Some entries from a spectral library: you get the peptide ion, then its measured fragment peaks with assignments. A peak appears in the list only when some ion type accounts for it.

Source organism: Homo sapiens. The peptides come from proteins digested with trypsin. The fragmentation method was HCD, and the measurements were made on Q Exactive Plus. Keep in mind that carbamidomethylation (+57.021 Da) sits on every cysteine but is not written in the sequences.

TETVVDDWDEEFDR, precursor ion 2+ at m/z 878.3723
* mz: 102.055; height: 5; ion: E immonium
* mz: 120.081; height: 24; ion: F immonium
* mz: 159.091; height: 10; ion: W immonium
* mz: 173.128; height: 40; ion: internal TV-CO
* mz: 175.119; height: 49; ion: y1
* mz: 183.113; height: 6; ion: internal TV-H2O
* mz: 201.123; height: 38; ion: internal TV
* mz: 203.102; height: 50; ion: a2
* mz: 213.086; height: 10; ion: b2-H2O
* mz: 231.097; height: 93; ion: b2
* mz: 290.146; height: 8; ion: y2
* mz: 300.190; height: 5; ion: internal TVV
* mz: 314.134; height: 100; ion: b3-H2O
* mz: 332.144; height: 62; ion: b3
* mz: 403.220; height: 10; ion: a4
* mz: 413.203; height: 53; ion: b4-H2O
* mz: 431.212; height: 12; ion: b4
* mz: 437.215; height: 16; ion: y3
* mz: 512.265; height: 5; ion: b5-H2O
* mz: 566.254; height: 14; ion: y4
* mz: 695.297; height: 42; ion: y5
* mz: 810.324; height: 29; ion: y6
* mz: 996.403; height: 50; ion: y7
* mz: 1111.432; height: 41; ion: y8
* mz: 1209.420; height: 6; ion: y9-NH3
* mz: 1226.458; height: 84; ion: y9
* mz: 1325.527; height: 84; ion: y10
* mz: 1424.587; height: 20; ion: y11
* mz: 1525.626; height: 16; ion: y12
Estimated probability: 99%

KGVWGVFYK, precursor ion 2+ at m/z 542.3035
* mz: 101.107; height: 7; ion: a1
* mz: 120.081; height: 54; ion: F immonium
* mz: 129.102; height: 100; ion: y1-H2O
* mz: 130.086; height: 34; ion: y1-NH3
* mz: 136.076; height: 70; ion: Y immonium
* mz: 147.113; height: 49; ion: y1
* mz: 159.091; height: 19; ion: W immonium
* mz: 169.097; height: 13; ion: b2-NH3
* mz: 186.124; height: 7; ion: b2
* mz: 244.109; height: 5; ion: internal WG
* mz: 267.181; height: 5; ion: b3-H2O
* mz: 285.192; height: 10; ion: b3
* mz: 286.154; height: 4; ion: internal VW
* mz: 292.164; height: 6; ion: y2-H2O
* mz: 304.164; height: 8; ion: internal GVF
* mz: 310.176; height: 26; ion: y2
* mz: 343.175; height: 12; ion: internal GVW
* mz: 400.197; height: 8; ion: internal GVWG
* mz: 457.243; height: 24; ion: y3
* mz: 471.272; height: 8; ion: b4
* mz: 528.293; height: 5; ion: b5
* mz: 533.792; height: 5; ion: precursor-NH3 2+
* mz: 599.363; height: 5; ion: a6
* mz: 613.334; height: 16; ion: y5
* mz: 627.361; height: 15; ion: b6
* mz: 746.436; height: 6; ion: a7
* mz: 774.429; height: 19; ion: b7
* mz: 799.412; height: 19; ion: y6
* mz: 898.478; height: 5; ion: y7
* mz: 937.493; height: 5; ion: b8
* mz: 955.504; height: 23; ion: y8
Estimated probability: 99%

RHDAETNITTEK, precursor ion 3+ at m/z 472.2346
* mz: 102.055; height: 42; ion: E immonium
* mz: 110.071; height: 10; ion: H immonium
* mz: 112.087; height: 10; ion: R-NH3 immonium
* mz: 129.102; height: 72; ion: y1-H2O
* mz: 130.086; height: 30; ion: y1-NH3
* mz: 147.113; height: 49; ion: y1
* mz: 147.587; height: 11; ion: b2 2+
* mz: 159.076; height: 9; ion: internal DA-CO
* mz: 173.092; height: 7; ion: internal AE-CO
* mz: 185.092; height: 19; ion: internal TT-H2O
* mz: 187.071; height: 6; ion: internal DA
* mz: 196.096; height: 8; ion: b3-H2O 2+
* mz: 201.087; height: 8; ion: internal AE
* mz: 203.103; height: 9; ion: internal TT
* mz: 205.100; height: 100; ion: b3 2+
* mz: 216.098; height: 14; ion: internal TN
* mz: 240.619; height: 62; ion: b4 2+
* mz: 258.144; height: 32; ion: y2-H2O
* mz: 276.155; height: 24; ion: y2
* mz: 294.167; height: 25; ion: b2
* mz: 305.140; height: 42; ion: b5 2+
* mz: 346.658; height: 24; ion: b6-H2O 2+
* mz: 355.664; height: 14; ion: b6 2+
* mz: 377.203; height: 46; ion: y3
* mz: 403.679; height: 14; ion: b7-H2O 2+
* mz: 409.193; height: 88; ion: b3
* mz: 412.686; height: 13; ion: b7 2+
* mz: 460.243; height: 8; ion: y4-H2O
* mz: 478.250; height: 85; ion: y4
* mz: 480.230; height: 52; ion: b4
* mz: 581.278; height: 20; ion: a5
* mz: 591.335; height: 31; ion: y5
* mz: 609.273; height: 60; ion: b5
* mz: 682.327; height: 7; ion: a6
* mz: 688.352; height: 12; ion: y6-NH3
* mz: 692.310; height: 21; ion: b6-H2O
* mz: 705.377; height: 28; ion: y6
* mz: 710.324; height: 13; ion: b6
* mz: 796.368; height: 7; ion: a7
* mz: 806.419; height: 12; ion: y7
* mz: 807.340; height: 8; ion: b7-NH3
* mz: 824.364; height: 43; ion: b7
Estimated probability: 99%

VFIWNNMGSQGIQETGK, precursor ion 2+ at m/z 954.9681
* mz: 101.071; height: 6; ion: Q immonium
* mz: 120.081; height: 25; ion: F immonium
* mz: 129.102; height: 22; ion: y1-H2O
* mz: 130.086; height: 7; ion: y1-NH3
* mz: 147.112; height: 15; ion: y1
* mz: 159.092; height: 34; ion: W immonium
* mz: 186.123; height: 6; ion: y2-H2O
* mz: 204.134; height: 22; ion: y2
* mz: 219.149; height: 45; ion: a2
* mz: 229.092; height: 5; ion: internal NN
* mz: 233.165; height: 7; ion: internal FI-CO
* mz: 247.144; height: 100; ion: b2
* mz: 258.107; height: 6; ion: internal QE
* mz: 261.159; height: 4; ion: internal FI
* mz: 272.176; height: 9; ion: internal IW-CO
* mz: 300.171; height: 10; ion: internal IW
* mz: 301.129; height: 14; ion: internal WN
* mz: 305.182; height: 28; ion: y3
* mz: 330.140; height: 4; ion: internal GSQG
* mz: 360.227; height: 20; ion: b3
* mz: 414.214; height: 4; ion: internal IWN
* mz: 415.174; height: 10; ion: internal WNN
* mz: 416.214; height: 9; ion: y4-H2O
* mz: 434.224; height: 21; ion: y4
* mz: 544.276; height: 11; ion: y5-H2O
* mz: 545.255; height: 18; ion: y5-NH3
* mz: 546.306; height: 8; ion: b4
* mz: 562.284; height: 27; ion: y5
* mz: 660.351; height: 4; ion: b5
* mz: 675.361; height: 8; ion: y6
* mz: 732.390; height: 34; ion: y7
* mz: 757.374; height: 9; ion: b6-NH3
* mz: 843.422; height: 11; ion: y8-NH3
* mz: 860.450; height: 10; ion: y8
* mz: 946.446; height: 4; ion: precursor-NH3 2+
* mz: 947.480; height: 13; ion: y9
* mz: 986.488; height: 4; ion: y10-H2O
* mz: 987.479; height: 5; ion: y10-NH3
* mz: 1004.500; height: 54; ion: y10
* mz: 1135.543; height: 19; ion: y11
* mz: 1232.568; height: 5; ion: y12-NH3
* mz: 1249.585; height: 20; ion: y12
* mz: 1363.641; height: 19; ion: y13
* mz: 1532.668; height: 5; ion: y14-NH3
* mz: 1549.718; height: 13; ion: y14
Estimated probability: 99%

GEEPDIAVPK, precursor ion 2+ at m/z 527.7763
* mz: 102.055; height: 50; ion: E immonium
* mz: 129.102; height: 68; ion: y1-H2O
* mz: 130.086; height: 24; ion: y1-NH3
* mz: 147.113; height: 47; ion: y1
* mz: 159.076; height: 81; ion: a2
* mz: 187.071; height: 91; ion: b2
* mz: 226.155; height: 15; ion: y2-H2O
* mz: 244.165; height: 100; ion: y2
* mz: 326.171; height: 22; ion: internal PDI
* mz: 343.233; height: 12; ion: y3
* mz: 370.220; height: 18; ion: y7 2+
* mz: 397.208; height: 54; ion: internal PDIA
* mz: 414.271; height: 17; ion: y4
* mz: 496.276; height: 30; ion: internal PDIAV
* mz: 642.384; height: 11; ion: y6
* mz: 739.434; height: 35; ion: y7
Estimated probability: 99%